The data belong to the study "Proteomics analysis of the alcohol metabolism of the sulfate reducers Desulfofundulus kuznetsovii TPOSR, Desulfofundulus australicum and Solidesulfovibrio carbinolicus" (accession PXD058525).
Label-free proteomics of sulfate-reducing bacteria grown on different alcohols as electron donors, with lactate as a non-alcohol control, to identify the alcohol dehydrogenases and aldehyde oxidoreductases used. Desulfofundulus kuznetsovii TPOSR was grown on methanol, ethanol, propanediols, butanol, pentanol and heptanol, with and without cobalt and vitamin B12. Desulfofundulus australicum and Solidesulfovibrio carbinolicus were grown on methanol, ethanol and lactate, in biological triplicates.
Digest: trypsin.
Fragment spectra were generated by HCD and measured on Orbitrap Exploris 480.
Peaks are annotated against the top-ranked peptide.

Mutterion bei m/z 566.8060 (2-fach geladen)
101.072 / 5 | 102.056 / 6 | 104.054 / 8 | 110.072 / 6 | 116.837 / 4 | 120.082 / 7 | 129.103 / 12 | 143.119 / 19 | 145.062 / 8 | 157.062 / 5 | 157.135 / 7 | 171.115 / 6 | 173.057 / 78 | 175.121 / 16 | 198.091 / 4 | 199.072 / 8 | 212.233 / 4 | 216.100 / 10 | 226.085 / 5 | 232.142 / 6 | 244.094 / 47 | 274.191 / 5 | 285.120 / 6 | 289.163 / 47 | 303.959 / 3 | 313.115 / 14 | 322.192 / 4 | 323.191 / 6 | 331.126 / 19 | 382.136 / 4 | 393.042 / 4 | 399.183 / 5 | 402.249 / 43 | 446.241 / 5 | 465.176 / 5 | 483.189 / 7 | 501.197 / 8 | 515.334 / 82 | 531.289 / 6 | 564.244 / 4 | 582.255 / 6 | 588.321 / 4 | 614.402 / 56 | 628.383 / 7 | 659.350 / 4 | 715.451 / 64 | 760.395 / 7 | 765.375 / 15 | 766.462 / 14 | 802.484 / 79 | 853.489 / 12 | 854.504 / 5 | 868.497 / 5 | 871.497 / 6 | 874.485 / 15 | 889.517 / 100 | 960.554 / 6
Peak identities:
y1 +R: 175.121
y2 +G: 232.142
y3 +G: 289.163
y4 +L: 402.249
y5 +L: 515.334
y6 +V: 614.402
y7 +T: 715.451
y8 +S: 802.484
y9 +S: 889.517
y10 +A: 960.554
b2 +DG: 173.057
b3 +A: 244.094
b4 +S: 331.126
y9-H2O: 871.497
b3-H2O: 226.085
b4-H2O: 313.115
b6-H2O: 501.197
a2: 145.062
a3: 216.100
internal LG-CO: 143.119
internal LG: 171.115
Peptide: DGASSTVLLGGR [very strong]
Elemental formula: C46H81N15O18; Theoretical neutral mass: 1131.5884 Da; Precursor error: +8.0 ppm; Explained intensity: 75%; Cleavages seen: 10 of 11; Source protein: Uncharacterized protein (C3Y92_17960, A0A4P6HS64); Location: 43-54; Order not shown by the fragments: D1-G2